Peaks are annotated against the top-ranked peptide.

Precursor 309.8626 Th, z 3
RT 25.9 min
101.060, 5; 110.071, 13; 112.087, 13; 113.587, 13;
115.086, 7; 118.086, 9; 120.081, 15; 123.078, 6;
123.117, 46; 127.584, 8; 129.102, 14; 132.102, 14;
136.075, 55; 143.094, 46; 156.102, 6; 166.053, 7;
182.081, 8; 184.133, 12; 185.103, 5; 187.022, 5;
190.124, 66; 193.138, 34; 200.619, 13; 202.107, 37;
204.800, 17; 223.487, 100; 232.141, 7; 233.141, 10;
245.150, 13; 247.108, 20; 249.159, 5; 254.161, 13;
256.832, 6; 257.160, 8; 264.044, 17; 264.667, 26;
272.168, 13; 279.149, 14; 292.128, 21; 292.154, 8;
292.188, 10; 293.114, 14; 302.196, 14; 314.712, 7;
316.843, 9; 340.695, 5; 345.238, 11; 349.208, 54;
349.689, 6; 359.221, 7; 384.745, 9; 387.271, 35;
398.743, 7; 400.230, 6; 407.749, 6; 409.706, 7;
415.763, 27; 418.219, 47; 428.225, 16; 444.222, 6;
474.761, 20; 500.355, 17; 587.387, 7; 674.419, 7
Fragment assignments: 132.10 y1, 387.27 y3, 500.36 y4, 587.39 y5, 674.42 y6, 415.76 y7 2+, 254.16 b2, 127.58 b2 2+, 428.23 b4, 349.21 b6 2+, 398.74 b7 2+, 340.70 b6-NH3 2+, 400.23 a4, 112.09 imm. R-NH3
What it could be:
* PRSSLRVL (0.99)
Formula: C40H74N14O11
Calculated monoisotopic mass: 926.5661 Da
Error: -0.2 ppm
Cleavages seen: 7 of 7
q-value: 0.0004
Source protein: Splicing factor 3B subunit 3 (SF3B3, Q15393)
Protein positions: 431-438
Neutral mass: 926.566 Da

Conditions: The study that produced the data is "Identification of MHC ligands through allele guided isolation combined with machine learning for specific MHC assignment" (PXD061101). The sample material stems from Homo sapiens. Recorded for this sample: strain: LP-1; material: cell line MHC class I immunopeptides; extract: 20% acetonitrile C18 elution. Proteolytic digestion was not part of the sample preparation. Acquisition details: instrument Q Exactive, fragmentation HCD.